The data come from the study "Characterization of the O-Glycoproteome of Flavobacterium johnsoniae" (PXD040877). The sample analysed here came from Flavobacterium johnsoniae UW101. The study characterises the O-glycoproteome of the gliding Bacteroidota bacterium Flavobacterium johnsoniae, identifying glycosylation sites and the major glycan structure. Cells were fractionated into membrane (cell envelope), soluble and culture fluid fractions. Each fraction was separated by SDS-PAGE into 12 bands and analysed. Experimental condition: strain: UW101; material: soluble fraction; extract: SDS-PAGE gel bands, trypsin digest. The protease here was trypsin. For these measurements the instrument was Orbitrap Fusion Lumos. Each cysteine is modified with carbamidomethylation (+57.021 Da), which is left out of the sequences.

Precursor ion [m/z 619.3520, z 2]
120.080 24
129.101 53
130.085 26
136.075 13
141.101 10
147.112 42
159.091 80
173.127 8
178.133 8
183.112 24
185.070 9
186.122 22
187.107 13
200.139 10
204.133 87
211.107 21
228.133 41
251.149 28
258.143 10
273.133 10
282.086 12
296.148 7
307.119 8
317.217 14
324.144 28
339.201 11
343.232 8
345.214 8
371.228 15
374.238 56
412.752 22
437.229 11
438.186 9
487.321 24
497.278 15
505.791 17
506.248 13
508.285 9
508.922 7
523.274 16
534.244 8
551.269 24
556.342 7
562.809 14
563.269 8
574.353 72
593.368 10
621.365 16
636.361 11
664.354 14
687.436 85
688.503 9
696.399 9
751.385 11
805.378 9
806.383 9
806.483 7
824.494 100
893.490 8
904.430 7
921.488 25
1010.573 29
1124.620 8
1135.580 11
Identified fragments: 147.112 is y1+ +K | 204.133 is y2+ +G | 317.217 is y3+ +L | 374.238 is y4+ +G | 487.321 is y5+ +L | 574.353 is y6+ +S | 687.436 is y7+ +L | 824.494 is y8+ +H | 412.752 is y8++ | 1010.573 is y9+ +W | 505.791 is y9++ | 1124.620 is y10+ +N | 562.809 is y10++ | 228.133 is b2+ +LN | 551.269 is b4+ +WH | 664.354 is b5+ +L | 751.385 is b6+ +S | 921.488 is b8+ +LG | 129.101 is y1-H2O+ | 130.085 is y1-NH3+ | 186.122 is y2-H2O+ | 187.107 is y2-NH3+ | 556.342 is y6-H2O+ | 806.483 is y8-H2O+ | 497.278 is y9-NH3++ | 211.107 is b2-NH3+ | 534.244 is b4-NH3+ | 200.139 is a2+ | 523.274 is a4+ | 636.361 is a5+ | 893.490 is a8+ | 251.149 is internal HL | 258.143 is internal SLG | 296.148 is internal WH-CO | 324.144 is internal WH | 371.228 is internal LSLG | 437.229 is internal WHL | 438.186 is internal NWH | 159.091 is imm(W)
First choice: LNWHLSLGLGK
Confidence: 99%
Alternatives: none found
Chemical formula: C58H92N16O14; Calculated monoisotopic mass: 1236.6979 Da; Precursor mass error: -6.8 ppm; Matched intensity: 80%; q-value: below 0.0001; Source protein: Glycine--tRNA ligase (glyQS, A5FLU2); Protein's organism: Flavobacterium johnsoniae; Observed mass: 1236.689 Da; Stretches of unproven order: none